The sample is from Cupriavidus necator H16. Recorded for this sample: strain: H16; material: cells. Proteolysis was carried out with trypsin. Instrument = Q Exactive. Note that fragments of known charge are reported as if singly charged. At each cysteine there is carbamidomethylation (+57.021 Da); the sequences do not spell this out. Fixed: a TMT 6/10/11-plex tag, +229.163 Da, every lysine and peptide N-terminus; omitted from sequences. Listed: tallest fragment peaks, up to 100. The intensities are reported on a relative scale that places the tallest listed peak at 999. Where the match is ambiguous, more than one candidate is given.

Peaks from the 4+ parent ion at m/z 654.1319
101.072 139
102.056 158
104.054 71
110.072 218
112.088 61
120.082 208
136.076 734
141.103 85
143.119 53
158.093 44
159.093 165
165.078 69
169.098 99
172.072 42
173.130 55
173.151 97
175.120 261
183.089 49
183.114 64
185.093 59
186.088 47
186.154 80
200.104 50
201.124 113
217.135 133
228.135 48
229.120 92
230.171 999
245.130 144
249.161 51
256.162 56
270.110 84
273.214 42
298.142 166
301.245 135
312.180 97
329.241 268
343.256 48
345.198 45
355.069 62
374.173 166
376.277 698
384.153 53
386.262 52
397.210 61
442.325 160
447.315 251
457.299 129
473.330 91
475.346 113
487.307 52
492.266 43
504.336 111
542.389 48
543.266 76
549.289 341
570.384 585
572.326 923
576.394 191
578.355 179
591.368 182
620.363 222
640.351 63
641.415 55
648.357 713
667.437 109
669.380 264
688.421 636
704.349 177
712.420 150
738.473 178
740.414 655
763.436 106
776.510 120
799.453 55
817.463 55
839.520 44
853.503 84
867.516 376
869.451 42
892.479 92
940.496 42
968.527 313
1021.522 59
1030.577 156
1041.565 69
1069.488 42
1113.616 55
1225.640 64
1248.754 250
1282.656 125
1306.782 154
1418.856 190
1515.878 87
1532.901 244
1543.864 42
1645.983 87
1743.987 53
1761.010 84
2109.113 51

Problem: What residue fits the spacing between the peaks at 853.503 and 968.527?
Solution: The gap equals 115.024 and corresponds to aspartate (D), which has a residue mass of 115.027.

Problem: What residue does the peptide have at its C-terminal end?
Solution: Lysine (K)

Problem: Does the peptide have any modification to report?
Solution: Negative.

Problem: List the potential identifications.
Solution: VQDPAIDLNGIKQGQMAK (confident)

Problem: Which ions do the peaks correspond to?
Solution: 230.17 whole tag; 572.33 b(3)+; 376.28 y(1)+; 740.41 b(5)+; 968.53 b(7)+; 329.24 b(1)+; 669.38 b(4)+; 447.32 y(2)+; 1248.75 y(7)+; 1532.90 y(10)+; 1418.86 y(9)+; 578.36 y(3)+; 712.42 a(5)+; 101.07 Imm-Q; 301.25 a(1)+; 457.30 b(2)+; 763.44 y(5)+; 1645.98 y(11)+; 1515.88 y(10)-NH3+; 1761.01 y(12)+; 853.50 b(6)+; 104.05 Imm-M; 397.21 int DPAI; 1743.99 y(12)-NH3+; 345.20 y(4)-NH3++

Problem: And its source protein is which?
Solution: DUF5666 domain-containing protein (H16_A0496, Q0KEC5), residues 160 to 177.